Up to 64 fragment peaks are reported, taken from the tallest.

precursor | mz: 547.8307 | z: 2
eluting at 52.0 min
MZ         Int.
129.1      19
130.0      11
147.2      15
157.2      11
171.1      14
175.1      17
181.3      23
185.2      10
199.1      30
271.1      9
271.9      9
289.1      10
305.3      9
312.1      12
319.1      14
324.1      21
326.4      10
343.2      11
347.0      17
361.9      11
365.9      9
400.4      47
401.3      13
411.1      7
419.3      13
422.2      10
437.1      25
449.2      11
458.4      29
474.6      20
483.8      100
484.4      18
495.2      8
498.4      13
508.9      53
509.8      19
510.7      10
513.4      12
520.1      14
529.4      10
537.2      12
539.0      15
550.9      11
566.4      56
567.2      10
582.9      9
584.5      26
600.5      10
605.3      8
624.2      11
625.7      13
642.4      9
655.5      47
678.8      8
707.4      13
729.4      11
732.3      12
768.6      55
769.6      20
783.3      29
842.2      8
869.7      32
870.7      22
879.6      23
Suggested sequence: GAPTLAAIGPVK (confidence 99%)
Formula: C50H87N13O14; Calculated mass: 1093.6495 Da; Share of listed intensity explained: 36%; Bond coverage: 9 of 11; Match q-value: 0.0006; Observed mass: 1093.647 Da
Peak identities: {"b2": 129.1, "y1": 147.2, "y3": 343.2, "y4": 400.4, "y4 iso1": 401.3, "y10++": 483.8, "y5": 513.4, "precursor-H2O++": 539.0, "y6": 584.5, "y7": 655.5, "y8": 768.6, "y8 iso1": 769.6, "y9": 869.7, "y9 iso1": 870.7}

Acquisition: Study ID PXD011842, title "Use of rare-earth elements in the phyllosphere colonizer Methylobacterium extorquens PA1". This sample is of Methylorubrum extorquens PA1 origin. For digestion, trypsin was used. MS instrument: Orbitrap Fusion | fragmentation: HCD. Fragment m/z values are accurate only to about 0.5.